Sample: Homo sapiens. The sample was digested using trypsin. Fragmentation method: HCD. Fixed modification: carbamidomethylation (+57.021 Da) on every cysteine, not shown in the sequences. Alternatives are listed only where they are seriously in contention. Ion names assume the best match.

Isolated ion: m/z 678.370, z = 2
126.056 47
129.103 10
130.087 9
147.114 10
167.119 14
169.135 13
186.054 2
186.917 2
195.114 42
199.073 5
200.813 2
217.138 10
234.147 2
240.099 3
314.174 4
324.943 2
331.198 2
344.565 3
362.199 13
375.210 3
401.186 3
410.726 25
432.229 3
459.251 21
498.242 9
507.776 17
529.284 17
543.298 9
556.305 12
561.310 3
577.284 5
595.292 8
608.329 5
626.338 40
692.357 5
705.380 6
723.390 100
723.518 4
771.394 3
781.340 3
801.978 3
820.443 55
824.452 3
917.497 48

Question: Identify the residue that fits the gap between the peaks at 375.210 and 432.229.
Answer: The gap is 57.019, which matches glycine (G), residue mass 57.021.

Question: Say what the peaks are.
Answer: 147.114 (y1); 375.210 (y3); 432.229 (y4); 529.284 (y5); 626.338 (y6); 723.390 (y7); 362.199 (y7^2+); 820.443 (y8); 410.726 (y8^2+); 917.497 (y9); 459.251 (y9^2+); 507.776 (y10^2+); 556.305 (y11^2+); 129.103 (y1-H2O); 130.087 (y1-NH3); 217.138 (a2); 167.119 (int. PP-CO); 195.114 (int. PP); 543.298 (int. PPPPPG); 577.284 (int. PPPGPM)

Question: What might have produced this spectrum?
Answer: LMPPPPPPPGPMK
Est. probability: 99%